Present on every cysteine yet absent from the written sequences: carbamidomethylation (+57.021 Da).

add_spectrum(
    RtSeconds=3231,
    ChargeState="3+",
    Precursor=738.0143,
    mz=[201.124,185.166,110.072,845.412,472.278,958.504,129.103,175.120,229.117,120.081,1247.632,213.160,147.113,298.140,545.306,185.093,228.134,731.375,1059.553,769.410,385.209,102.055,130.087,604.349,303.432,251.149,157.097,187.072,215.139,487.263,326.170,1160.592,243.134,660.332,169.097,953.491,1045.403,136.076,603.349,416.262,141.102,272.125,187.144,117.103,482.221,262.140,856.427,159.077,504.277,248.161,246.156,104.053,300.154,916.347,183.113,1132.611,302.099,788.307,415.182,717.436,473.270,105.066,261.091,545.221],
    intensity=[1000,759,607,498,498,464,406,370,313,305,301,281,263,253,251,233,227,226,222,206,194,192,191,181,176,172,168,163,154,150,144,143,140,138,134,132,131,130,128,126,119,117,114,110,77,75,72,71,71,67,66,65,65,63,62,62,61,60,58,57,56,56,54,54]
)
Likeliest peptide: MEFHDQQELTPSPAEPLDK (prob. 99%)
Modifications: none; Monoisotopic mass: 2211.0154 Da; Intensity explained: 31%; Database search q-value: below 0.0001; Protein: Microtubule-associated protein (MAP2, A0ABI7YUH5); Taxon: Felis catus; Measured neutral mass: 2211.021 Da; Order taken from the database: M1-E2, F3-H4, D5-Q6, Q7-E8, L9-T10, P11-S12, P13-E15, P16-L17
Peak annotations: 102.055 is Imm-E; 104.053 is Imm-M; 110.072 is Imm-H; 120.081 is Imm-F; 129.103 is y1-H2O+; 130.087 is y1-NH3+; 147.113 is y1+; 261.091 is b2+; 262.140 is y2+; 298.140 is internal PAE; 326.170 is internal PLD; 385.209 is y7++; 472.278 is y4+; 482.221 is internal PSPAE; 545.221 is b4+; 769.410 is y7+; 788.307 is b6+; 953.491 is y9+; 1045.403 is b8+

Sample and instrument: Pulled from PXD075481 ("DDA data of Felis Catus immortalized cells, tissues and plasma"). Species sampled: Felis catus. The sample: material: brain tissue; health: healthy. enzyme=trypsin. Which instrument and fragmentation? Q Exactive HF and HCD.